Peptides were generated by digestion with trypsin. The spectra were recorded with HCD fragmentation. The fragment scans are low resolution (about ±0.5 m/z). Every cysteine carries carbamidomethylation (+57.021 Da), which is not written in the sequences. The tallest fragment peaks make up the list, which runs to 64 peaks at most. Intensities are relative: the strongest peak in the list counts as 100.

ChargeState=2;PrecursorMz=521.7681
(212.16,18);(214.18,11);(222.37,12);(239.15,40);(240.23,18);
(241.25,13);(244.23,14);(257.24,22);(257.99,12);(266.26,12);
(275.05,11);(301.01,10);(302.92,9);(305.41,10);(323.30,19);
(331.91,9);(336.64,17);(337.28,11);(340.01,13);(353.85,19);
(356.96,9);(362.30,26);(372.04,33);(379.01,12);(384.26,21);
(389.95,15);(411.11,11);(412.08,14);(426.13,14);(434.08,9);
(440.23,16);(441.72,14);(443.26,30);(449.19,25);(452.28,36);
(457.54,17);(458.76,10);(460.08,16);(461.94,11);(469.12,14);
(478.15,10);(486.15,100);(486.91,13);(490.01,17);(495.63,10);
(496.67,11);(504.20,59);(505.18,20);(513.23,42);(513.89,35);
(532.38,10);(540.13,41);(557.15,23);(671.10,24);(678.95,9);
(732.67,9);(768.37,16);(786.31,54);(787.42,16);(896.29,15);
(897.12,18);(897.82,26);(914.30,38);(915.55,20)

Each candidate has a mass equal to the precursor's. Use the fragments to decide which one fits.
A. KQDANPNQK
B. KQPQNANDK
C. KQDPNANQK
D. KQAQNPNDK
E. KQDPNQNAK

Answer A: KQDANPNQK.

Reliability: very strong
Fragment annotation: 275.05 [y2]; 372.04 [b3]; 426.13 [b4-NH3]; 469.12 [y4-NH3]; 486.15 [y4]; 540.13 [b5-NH3]; 557.15 [b5]; 671.10 [y6]; 786.31 [y7]; 787.42 [y7 iso1]; 896.29 [b8]; 914.30 [y8]